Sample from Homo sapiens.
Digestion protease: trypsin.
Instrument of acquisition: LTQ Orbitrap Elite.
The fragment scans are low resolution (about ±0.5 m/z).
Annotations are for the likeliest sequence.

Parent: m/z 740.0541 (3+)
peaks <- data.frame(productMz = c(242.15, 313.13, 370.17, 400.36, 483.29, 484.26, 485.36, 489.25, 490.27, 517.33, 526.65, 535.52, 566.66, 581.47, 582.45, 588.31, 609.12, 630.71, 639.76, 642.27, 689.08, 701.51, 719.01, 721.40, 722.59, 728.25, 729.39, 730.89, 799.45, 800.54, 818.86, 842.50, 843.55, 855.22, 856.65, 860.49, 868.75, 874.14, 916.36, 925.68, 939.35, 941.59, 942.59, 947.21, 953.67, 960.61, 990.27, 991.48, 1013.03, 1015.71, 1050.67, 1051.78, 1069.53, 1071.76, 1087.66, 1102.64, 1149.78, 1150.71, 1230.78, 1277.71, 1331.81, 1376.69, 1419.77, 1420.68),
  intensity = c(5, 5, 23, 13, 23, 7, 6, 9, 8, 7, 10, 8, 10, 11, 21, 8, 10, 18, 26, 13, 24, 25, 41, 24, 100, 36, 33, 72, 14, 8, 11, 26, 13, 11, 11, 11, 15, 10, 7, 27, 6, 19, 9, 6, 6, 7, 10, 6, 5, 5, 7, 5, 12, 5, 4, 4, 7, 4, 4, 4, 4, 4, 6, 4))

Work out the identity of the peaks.
242.15 y2, 313.13 y3, 370.17 y4, 483.29 y5, 484.26 y5 iso1, 535.52 y10²⁺, 582.45 y6, 639.76 b11²⁺, 642.27 y12²⁺, 689.08 b12²⁺, 729.39 y7, 818.86 b14²⁺, 842.50 y8, 843.55 y8 iso1, 868.75 b15²⁺, 941.59 y9, 942.59 y9 iso1, 947.21 y17²⁺, 953.67 b17²⁺, 1069.53 y10, 1277.71 b11, 1376.69 b12

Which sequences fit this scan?
* VPEEEK[Label:13C(6)15N(2)]DTNVQVLM[Oxidation]VLGAGR[Label:13C(6)15N(4)] [99%]

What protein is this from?
Protein arginine N-methyltransferase 5 (PRMT5, O14744), residues 349 to 368.